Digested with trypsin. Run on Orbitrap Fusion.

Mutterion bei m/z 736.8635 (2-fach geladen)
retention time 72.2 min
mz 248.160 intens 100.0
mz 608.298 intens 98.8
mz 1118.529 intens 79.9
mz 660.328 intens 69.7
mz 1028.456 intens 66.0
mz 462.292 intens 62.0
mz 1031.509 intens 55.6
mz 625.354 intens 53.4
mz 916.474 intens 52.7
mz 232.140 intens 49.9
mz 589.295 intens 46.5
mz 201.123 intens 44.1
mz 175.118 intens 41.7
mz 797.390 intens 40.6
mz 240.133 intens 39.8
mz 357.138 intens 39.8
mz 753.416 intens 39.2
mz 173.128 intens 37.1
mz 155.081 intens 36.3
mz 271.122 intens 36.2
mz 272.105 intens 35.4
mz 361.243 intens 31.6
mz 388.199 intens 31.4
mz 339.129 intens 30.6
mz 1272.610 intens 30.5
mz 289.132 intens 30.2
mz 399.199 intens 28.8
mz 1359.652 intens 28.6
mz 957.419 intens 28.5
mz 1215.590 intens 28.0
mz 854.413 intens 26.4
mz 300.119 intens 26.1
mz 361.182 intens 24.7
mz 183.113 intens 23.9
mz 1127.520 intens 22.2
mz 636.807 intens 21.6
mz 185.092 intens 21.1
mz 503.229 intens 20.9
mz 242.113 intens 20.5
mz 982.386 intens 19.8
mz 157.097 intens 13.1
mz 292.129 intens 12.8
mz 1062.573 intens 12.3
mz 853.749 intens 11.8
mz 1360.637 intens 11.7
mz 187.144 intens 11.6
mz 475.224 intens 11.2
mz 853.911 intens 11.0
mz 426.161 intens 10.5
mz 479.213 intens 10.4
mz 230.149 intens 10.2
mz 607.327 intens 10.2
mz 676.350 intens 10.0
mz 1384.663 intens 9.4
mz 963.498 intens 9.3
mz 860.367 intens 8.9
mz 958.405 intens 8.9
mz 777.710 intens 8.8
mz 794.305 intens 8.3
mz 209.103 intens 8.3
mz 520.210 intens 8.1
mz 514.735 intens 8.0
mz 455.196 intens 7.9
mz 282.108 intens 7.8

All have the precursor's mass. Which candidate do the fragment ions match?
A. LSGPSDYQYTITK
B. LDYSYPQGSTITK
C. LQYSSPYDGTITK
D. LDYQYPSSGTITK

A

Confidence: 99%
Identified fragments: 155.081 (GP internal) | 157.097 (PS-CO internal) | 173.128 (a2) | 183.113 (b2-H2O) | 185.092 (PS internal) | 201.123 (b2) | 230.149 (a3) | 240.133 (b3-H2O) | 242.113 (SGP internal) | 248.160 (y2) | 282.108 (PSD-H2O internal) | 292.129 (YQ internal) | 300.119 (PSD internal) | 357.138 (GPSD internal) | 361.243 (y3) | 455.196 (YQY internal) | 462.292 (y4) | 608.298 (y10^2+) | 625.354 (y5) | 636.807 (y11^2+) | 753.416 (y6) | 916.474 (y7) | 1031.509 (y8) | 1118.529 (y9) | 1215.590 (y10) | 1272.610 (y11) | 1359.652 (y12)
Probably co-isolated: C[Carbamidomethyl]KVDLPRPQQQPDGSLVAC[Carbamidomethyl]HAVEEGR/4 at m/z 737.37, with 175.118 (y1) | 232.140 (y2) | 289.132 (b2) | 361.182 (y3) | 388.199 (b3) | 503.229 (b4) | 589.295 (y5) | 660.328 (y6) | 797.390 (y7) | 957.419 (y8) | 1028.456 (y9) | 1127.520 (y10) | 1384.663 (y13)